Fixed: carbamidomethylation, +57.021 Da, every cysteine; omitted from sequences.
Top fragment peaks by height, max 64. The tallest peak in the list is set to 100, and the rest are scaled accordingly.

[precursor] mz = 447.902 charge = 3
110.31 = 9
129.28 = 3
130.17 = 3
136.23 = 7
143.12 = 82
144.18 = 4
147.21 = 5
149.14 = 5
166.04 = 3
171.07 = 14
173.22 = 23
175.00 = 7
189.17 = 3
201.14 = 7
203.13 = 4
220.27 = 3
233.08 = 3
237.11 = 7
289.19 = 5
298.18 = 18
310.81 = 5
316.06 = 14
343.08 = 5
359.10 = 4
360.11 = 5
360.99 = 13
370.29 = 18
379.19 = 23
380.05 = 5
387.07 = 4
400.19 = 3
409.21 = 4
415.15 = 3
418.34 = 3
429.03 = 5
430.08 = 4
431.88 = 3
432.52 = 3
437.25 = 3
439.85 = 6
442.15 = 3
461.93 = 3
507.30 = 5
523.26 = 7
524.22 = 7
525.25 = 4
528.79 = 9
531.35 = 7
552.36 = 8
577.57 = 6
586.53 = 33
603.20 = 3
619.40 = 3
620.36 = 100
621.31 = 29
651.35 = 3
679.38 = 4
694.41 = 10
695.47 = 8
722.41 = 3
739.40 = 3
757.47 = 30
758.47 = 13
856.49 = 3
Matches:
#1 AVDSLVHPYAGGR, 0.99
Mods: none; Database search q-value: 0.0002; From protein: Adenine phosphoribosyltransferase (apt, A9W0A8); Protein positions: 42-54; Residues the ladder does not order: A1-V2, S4-L5, G11-R13
Fragment annotation: 143.12 = a_2; 171.07 = b_2; 289.19 = y_3; 310.81 = y_6++; 360.11 = y_4; 379.19 = y_7++; 523.26 = y_5; 528.79 = y_10++; 586.53 = y_11++; 620.36 = y_6; 621.31 = y_6 isotope; 694.41 = a_7; 722.41 = b_7; 757.47 = y_7; 758.47 = y_7 isotope; 856.49 = y_8

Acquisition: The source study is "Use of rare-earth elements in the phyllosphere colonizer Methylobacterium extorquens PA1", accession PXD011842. Source organism: Methylorubrum extorquens PA1. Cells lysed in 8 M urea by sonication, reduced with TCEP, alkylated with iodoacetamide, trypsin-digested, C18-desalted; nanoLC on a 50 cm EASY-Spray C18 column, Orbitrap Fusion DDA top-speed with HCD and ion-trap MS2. Sample conditions: strain: PA1; material: bacterial cells. Enzyme: trypsin. The measurements used Orbitrap Fusion as the mass spectrometer and HCD for fragmentation. Fragments were measured at unit resolution, so match them within 0.5 m/z.